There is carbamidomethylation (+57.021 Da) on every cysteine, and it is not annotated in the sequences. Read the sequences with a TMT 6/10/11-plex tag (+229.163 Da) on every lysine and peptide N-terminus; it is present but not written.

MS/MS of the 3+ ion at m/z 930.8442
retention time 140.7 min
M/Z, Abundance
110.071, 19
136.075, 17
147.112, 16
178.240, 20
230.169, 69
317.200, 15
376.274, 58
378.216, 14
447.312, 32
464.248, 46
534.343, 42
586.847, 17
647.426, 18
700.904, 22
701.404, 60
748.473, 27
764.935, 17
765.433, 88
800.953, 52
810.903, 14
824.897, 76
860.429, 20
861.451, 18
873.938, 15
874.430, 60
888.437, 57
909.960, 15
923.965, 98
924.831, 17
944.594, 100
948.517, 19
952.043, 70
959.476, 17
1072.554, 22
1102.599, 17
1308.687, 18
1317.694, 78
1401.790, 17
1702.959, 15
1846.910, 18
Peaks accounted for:
- y1 +K, 376.27
- y2 +A, 447.31
- y3 +S, 534.34
- y4 +I, 647.43
- y5 +T, 748.47
- y7 +PV, 944.59
- y16^2, 952.04
- y18^2 +WD, 1102.60
- b1 +S, 317.20
- b6, 888.44
- b7 +A, 959.48
- b13^2, 824.90
- b14^2 +V, 874.43
- b15 +V, 1846.91
- b15^2, 923.97
- b18^2 +PVT, 1072.55
- y13-18^2, 800.95
- parent-18^3, 924.83
- tag ion, 230.17
Interpretation: SQAAWDAGRFAEEVVPVTISAK
Reliability: 0.99
Could also be: none
Modified residues: only the fixed ones
Chemical formula: C120[13C]8H202N30[15N]2O37
Explained intensity: 60%
Cleavages seen: 12 of 21
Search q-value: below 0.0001
Protein: Acetyl-CoA acetyltransferase, mitochondrial (ACAT1, A0ABI7XE45)
Taxon: Felis catus

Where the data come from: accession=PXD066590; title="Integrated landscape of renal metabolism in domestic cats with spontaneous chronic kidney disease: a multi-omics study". The analysed material came from Felis catus. Recorded for this sample: material: kidney cortex. The digest was prepared with trypsin. The measurements were made on Orbitrap Fusion Lumos.